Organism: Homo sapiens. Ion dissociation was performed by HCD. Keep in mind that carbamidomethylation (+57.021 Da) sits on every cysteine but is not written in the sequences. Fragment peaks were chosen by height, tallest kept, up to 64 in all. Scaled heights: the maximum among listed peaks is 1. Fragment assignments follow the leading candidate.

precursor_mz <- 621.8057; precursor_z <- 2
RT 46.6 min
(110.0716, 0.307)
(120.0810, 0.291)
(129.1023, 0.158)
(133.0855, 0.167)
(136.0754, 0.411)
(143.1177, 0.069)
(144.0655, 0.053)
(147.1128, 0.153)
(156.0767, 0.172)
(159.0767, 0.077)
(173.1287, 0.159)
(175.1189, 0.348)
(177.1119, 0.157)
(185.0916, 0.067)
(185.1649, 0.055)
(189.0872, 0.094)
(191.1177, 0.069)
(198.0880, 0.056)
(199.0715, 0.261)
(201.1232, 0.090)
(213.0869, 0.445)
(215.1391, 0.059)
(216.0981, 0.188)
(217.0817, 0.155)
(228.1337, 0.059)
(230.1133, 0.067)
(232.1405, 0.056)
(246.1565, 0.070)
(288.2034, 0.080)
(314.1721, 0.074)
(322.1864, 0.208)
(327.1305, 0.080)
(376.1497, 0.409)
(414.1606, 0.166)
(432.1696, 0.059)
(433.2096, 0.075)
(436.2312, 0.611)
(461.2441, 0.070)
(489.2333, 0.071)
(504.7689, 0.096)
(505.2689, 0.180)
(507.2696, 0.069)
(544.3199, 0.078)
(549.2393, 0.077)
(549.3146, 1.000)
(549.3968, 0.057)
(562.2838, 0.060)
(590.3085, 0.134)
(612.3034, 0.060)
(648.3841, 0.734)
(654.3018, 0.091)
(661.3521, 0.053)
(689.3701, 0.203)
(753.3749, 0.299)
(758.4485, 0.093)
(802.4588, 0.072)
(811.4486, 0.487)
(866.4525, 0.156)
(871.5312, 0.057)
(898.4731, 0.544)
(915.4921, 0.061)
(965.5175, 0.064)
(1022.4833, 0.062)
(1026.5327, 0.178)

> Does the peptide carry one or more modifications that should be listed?
Negative.

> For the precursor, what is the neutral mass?
1241.597 Da [(m/z − 1.00728) × 2].

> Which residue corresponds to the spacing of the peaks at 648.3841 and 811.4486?
The spacing comes out at 163.0645. That corresponds to tyrosine (Y), residue mass 163.0633.

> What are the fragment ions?
y1+ 175.12; y2+ 322.19; y3+ 436.23; y4+ 549.31; y5+ 648.38; y6+ 811.45; y7+ 898.47; y8+ 1026.53; b2+ 217.08; b4+ 432.17; y8-H2O++ 504.77; b2-H2O+ 199.07; b3-H2O+ 327.13; b4-H2O+ 414.16; a2+ 189.09; internal QS-H2O 198.09; internal QS 216.10; internal LN 228.13; internal TQ 230.11; imm F 120.08; imm Y 136.08

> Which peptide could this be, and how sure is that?
DTQSYVLNFR
Estimated confidence: 0.90

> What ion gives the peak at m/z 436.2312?
mz=436.2312; ion=y3+; description=the last 3 residues (NFR), charge 1+